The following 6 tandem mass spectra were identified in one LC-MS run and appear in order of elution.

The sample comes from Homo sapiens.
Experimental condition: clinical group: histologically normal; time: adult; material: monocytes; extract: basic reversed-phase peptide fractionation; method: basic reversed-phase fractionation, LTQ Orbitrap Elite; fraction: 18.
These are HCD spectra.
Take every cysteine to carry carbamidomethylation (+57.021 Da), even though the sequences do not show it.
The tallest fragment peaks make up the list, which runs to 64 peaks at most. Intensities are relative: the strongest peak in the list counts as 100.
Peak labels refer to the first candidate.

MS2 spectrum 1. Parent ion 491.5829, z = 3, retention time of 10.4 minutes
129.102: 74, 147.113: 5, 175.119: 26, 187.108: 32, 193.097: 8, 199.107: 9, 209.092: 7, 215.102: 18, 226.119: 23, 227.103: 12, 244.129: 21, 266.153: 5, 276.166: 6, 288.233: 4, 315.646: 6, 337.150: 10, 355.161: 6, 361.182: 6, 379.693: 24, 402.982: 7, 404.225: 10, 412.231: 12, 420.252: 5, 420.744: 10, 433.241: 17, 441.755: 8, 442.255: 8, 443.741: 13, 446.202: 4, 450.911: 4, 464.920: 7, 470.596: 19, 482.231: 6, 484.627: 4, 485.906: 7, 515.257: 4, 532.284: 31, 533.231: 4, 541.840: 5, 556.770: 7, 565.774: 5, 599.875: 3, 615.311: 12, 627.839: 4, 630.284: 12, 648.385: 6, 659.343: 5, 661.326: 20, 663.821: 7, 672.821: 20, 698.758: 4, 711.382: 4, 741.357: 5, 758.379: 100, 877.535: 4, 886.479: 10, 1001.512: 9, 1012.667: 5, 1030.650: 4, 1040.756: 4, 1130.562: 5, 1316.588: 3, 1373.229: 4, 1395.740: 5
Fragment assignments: 175.119 is y1, 276.166 is y2, 404.225 is y3, 532.284 is y4, 661.326 is y5, 758.379 is y6, 379.693 is y6++, 886.479 is y7, 443.741 is y7++, 1001.512 is y8, 565.774 is y9++, 615.311 is y10++, 672.821 is y11++, 244.129 is b2, 515.257 is y4-NH3, 741.357 is y6-NH3, 556.770 is y9-H2O++, 663.821 is y11-H2O++, 226.119 is b2-H2O, 227.103 is b2-NH3, 485.906 is p-NH3+++, 187.108 is internal DV-CO, 215.102 is internal DV, 337.150 is internal PEQ-H2O, 355.161 is internal PEQ
Proposed sequence: KDVEDKPEQQTR [99%]

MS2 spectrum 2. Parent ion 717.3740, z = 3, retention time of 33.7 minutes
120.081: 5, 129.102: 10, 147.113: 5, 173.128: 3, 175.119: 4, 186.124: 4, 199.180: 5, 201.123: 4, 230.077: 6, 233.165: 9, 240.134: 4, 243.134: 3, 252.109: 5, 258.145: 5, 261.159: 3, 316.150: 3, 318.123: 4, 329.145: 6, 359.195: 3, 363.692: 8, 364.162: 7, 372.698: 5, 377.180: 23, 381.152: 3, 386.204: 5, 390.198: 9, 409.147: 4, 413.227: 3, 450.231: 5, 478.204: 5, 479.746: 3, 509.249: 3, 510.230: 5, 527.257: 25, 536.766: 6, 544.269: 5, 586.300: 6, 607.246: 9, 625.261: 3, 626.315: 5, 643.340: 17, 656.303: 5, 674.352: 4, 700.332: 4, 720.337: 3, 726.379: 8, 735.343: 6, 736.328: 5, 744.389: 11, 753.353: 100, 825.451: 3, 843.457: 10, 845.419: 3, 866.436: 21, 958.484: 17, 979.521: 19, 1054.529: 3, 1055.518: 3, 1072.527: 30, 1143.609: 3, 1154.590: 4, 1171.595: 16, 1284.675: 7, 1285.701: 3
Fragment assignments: 147.113 is y1, 390.198 is y3, 527.257 is y4, 656.303 is y5, 753.353 is y6, 377.180 is y6++, 866.436 is y7, 979.521 is y8, 258.145 is b2, 359.195 is b3, 544.269 is b5, 643.340 is b6, 744.389 is b7, 372.698 is b7++, 843.457 is b8, 958.484 is b9, 479.746 is b9++, 1072.527 is b10, 536.766 is b10++, 1171.595 is b11, 586.300 is b11++, 1284.675 is b12, 129.102 is y1-H2O, 509.249 is y4-H2O, 510.230 is y4-NH3, 735.343 is y6-H2O, 736.328 is y6-NH3, 240.134 is b2-H2O, 626.315 is b6-NH3, 726.379 is b7-H2O, 363.692 is b7-H2O++, 825.451 is b8-H2O, 413.227 is b8-H2O++, 173.128 is internal VT-CO, 201.123 is internal VT, 230.077 is internal DN, 252.109 is internal HN, 316.150 is internal TVD, 329.145 is internal VDN, 364.162 is internal PEH, 381.152 is internal EHN, 386.204 is internal TANV, 478.204 is internal PEHN, 607.246 is internal PEHNE
Proposed sequence: KETANVTVDNVLIPEHNEK [99%]

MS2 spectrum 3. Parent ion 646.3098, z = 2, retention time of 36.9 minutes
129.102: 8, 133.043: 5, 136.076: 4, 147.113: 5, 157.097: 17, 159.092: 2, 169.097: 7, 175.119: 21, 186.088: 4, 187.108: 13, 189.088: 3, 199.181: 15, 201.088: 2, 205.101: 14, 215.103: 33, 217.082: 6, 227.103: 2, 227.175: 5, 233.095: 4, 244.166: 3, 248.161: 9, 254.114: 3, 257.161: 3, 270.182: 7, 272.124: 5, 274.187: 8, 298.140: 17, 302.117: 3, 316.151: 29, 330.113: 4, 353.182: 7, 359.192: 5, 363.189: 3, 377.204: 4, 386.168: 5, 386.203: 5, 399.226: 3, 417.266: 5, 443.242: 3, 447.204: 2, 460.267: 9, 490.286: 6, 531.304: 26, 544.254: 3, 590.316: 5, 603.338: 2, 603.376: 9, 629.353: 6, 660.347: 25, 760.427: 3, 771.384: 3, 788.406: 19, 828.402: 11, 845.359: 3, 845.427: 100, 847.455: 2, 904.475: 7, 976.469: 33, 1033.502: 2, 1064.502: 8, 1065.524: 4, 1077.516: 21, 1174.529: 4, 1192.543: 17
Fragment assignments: 175.119 is y1, 274.187 is y2, 460.267 is y3, 531.304 is y4, 660.347 is y5, 788.406 is y6, 845.427 is y7, 976.469 is y8, 1077.516 is y9, 1192.543 is y10, 215.103 is b2, 316.151 is b3, 257.161 is y2-NH3, 443.242 is y3-NH3, 771.384 is y6-NH3, 828.402 is y7-NH3, 1174.529 is y10-H2O, 298.140 is b3-H2O, 187.108 is a2, 186.088 is internal GQ, 189.088 is internal DT-CO, 201.088 is internal EA, 205.101 is internal TM-CO, 217.082 is internal DT, 233.095 is internal TM, 386.168 is internal GQEA, 159.092 is imm. W
Proposed sequence: VDTMGQEAWVR [99%]

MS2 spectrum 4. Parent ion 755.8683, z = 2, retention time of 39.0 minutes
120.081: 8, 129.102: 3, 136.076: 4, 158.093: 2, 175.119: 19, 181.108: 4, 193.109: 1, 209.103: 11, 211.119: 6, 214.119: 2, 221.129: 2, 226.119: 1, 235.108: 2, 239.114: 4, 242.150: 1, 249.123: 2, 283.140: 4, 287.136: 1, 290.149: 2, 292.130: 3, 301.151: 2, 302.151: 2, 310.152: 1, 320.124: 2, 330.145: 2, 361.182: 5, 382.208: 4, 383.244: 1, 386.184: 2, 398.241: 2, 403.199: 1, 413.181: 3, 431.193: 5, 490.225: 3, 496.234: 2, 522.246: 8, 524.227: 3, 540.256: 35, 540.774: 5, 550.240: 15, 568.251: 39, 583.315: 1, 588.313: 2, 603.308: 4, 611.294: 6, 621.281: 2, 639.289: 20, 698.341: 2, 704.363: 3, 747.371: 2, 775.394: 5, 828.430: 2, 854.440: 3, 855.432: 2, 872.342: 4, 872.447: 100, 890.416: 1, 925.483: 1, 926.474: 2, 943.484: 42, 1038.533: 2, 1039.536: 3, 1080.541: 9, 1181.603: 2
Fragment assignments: 175.119 is y1, 290.149 is y2, 361.182 is y3, 490.225 is y4, 603.308 is y5, 704.363 is y6, 775.394 is y7, 872.447 is y8, 943.484 is y9, 1080.541 is y10, 540.774 is y10++, 330.145 is b3, 431.193 is b4, 568.251 is b5, 639.289 is b6, 611.294 is b12++, 158.093 is y1-NH3, 854.440 is y8-H2O, 925.483 is y9-H2O, 413.181 is b4-H2O, 550.240 is b5-H2O, 621.281 is b6-H2O, 890.416 is b9-H2O, 302.151 is a3, 403.199 is a4, 540.256 is a5, 181.108 is internal HA-CO, 209.103 is internal HA, 211.119 is internal TH-CO, 221.129 is internal FT-CO, 239.114 is internal TH, 249.123 is internal FT, 310.152 is internal THA, 386.184 is internal FTH, 120.081 is imm. F
Proposed sequence: [Gln->pyro-Glu]-QAFTHAPATLEADR [99%]

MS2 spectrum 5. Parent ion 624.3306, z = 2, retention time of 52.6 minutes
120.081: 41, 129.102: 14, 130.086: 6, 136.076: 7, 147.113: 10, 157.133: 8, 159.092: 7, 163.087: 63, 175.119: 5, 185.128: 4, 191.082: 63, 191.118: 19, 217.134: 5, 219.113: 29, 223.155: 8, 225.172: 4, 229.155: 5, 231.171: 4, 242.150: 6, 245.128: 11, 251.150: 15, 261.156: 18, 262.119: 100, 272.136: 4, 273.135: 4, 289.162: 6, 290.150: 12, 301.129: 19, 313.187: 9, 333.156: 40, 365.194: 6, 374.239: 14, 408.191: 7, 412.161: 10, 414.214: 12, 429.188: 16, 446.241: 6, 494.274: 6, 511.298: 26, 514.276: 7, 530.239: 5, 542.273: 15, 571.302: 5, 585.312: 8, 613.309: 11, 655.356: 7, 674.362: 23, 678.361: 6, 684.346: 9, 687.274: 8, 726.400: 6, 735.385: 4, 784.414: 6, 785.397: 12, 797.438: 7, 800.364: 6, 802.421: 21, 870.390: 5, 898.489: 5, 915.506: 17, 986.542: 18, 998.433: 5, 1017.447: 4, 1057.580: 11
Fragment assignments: 147.113 is y1, 261.156 is y2, 374.239 is y3, 511.298 is y4, 674.362 is y5, 802.421 is y6, 915.506 is y7, 986.542 is y8, 1057.580 is y9, 191.082 is b1, 262.119 is b2, 333.156 is b3, 446.241 is b4, 129.102 is y1-H2O, 130.086 is y1-NH3, 494.274 is y4-NH3, 785.397 is y6-NH3, 542.273 is b9-H2O++, 163.087 is a1, 157.133 is internal AL-CO, 185.128 is internal AL, 223.155 is internal HI-CO, 242.150 is internal LQ, 251.150 is internal HI, 273.135 is internal YH-CO, 301.129 is internal YH, 313.187 is internal ALQ, 365.194 is internal HIN, 414.214 is internal YHI, 429.188 is internal QYH, 120.081 is imm. F, 136.076 is imm. Y
Proposed sequence: [Carbamyl]-FAALQYHINK [99%]

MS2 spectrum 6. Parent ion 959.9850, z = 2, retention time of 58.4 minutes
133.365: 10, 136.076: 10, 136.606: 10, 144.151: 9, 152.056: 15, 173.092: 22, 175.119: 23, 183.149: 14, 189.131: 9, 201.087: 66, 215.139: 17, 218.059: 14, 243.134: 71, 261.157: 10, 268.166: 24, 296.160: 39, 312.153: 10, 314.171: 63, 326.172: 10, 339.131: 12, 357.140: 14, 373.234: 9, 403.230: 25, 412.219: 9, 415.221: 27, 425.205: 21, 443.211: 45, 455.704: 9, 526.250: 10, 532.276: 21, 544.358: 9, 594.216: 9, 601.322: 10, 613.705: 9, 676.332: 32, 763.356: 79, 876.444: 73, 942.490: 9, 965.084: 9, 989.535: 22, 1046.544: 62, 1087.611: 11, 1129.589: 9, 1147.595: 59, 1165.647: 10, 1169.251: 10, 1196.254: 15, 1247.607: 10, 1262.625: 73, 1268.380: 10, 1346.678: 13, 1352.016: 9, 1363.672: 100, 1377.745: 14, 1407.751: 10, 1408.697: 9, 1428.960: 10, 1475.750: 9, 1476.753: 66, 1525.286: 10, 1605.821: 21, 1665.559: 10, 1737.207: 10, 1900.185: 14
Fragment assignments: 403.230 is y3, 532.276 is y4, 676.332 is y6, 763.356 is y7, 876.444 is y8, 989.535 is y9, 1046.544 is y10, 1147.595 is y11, 1262.625 is y12, 1363.672 is y13, 1476.753 is y14, 201.087 is b2, 314.171 is b3, 443.211 is b4, 1129.589 is y11-H2O, 296.160 is b3-H2O, 425.205 is b4-H2O, 173.092 is a2, 415.221 is a4, 215.139 is internal LT, 243.134 is internal LE
Proposed sequence: EALELTDTGLLSGSEERV [99%]